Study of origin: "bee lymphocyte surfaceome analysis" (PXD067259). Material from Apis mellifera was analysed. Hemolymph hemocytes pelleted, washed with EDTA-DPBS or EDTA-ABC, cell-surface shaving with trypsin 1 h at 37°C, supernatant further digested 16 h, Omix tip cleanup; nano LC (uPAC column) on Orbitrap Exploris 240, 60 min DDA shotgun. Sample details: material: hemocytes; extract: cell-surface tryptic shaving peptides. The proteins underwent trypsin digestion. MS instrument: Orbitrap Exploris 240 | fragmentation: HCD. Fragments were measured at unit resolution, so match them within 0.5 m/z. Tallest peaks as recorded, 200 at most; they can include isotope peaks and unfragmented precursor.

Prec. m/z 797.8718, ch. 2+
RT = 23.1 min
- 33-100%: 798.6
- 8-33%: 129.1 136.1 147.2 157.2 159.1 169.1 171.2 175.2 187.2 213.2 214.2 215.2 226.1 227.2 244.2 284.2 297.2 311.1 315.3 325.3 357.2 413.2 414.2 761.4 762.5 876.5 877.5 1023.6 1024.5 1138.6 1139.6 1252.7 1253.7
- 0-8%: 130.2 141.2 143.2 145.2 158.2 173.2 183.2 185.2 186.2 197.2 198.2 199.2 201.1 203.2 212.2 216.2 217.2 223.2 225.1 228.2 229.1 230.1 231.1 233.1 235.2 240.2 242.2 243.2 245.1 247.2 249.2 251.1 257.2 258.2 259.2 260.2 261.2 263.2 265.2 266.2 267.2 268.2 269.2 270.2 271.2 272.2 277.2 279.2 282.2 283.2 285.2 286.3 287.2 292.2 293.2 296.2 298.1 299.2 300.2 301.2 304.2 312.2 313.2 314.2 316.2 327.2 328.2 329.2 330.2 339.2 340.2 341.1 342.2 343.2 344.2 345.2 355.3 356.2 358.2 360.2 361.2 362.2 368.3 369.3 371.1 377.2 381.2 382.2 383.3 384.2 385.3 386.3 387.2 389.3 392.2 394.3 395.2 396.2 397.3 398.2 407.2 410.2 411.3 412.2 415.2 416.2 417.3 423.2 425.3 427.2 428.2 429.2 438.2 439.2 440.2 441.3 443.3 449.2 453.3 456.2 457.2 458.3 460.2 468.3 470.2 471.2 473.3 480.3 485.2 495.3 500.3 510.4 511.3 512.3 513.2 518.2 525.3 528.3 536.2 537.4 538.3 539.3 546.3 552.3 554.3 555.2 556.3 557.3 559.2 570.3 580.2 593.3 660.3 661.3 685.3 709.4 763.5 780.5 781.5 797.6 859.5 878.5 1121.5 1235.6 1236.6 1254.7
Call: VGSVNDFDTNEIER
Match confidence: confident
PTMs: none
Theoretical neutral mass: 1593.7271 Da
Error: +1.2 ppm
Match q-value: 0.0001
Protein: Macoilin (LOC412398, A0A7M7IJ10)
Taxon: Apis mellifera
Labelled peaks: 129.1 -> a2, 157.2 -> b2, 175.2 -> y1, 226.1 -> b3-H2O, 244.2 -> b3, 304.2 -> y2, 315.3 -> a4, 325.3 -> b4-H2O, 343.2 -> b4, 417.3 -> y3, 457.2 -> b5, 660.3 -> y5, 661.3 -> y5 M+1, 761.4 -> y6, 762.5 -> y6 M+1, 876.5 -> y7, 877.5 -> y7 M+1, 1023.6 -> y8, 1024.5 -> y8 M+1, 1138.6 -> y9, 1252.7 -> y10, 1253.7 -> y10 M+1